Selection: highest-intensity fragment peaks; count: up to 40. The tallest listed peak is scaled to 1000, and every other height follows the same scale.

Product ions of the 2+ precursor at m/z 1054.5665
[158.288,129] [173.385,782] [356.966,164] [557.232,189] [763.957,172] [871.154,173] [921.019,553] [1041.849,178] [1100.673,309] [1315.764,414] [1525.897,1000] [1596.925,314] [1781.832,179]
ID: SSSSYAPISQGLITSAAIGAVK (confidence 60%); none of these (confidence 40%)
Peak annotations:
  1100.67 y12
  1315.76 y14
  1525.90 y16
  1596.93 y17

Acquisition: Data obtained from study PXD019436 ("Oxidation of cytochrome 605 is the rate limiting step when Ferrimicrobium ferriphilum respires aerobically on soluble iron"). The sample analysed here came from Ferrimicrobium acidiphilum DSM 19497. Proteolysis: trypsin. The instrument was Orbitrap Fusion, and the fragmentation method was HCD.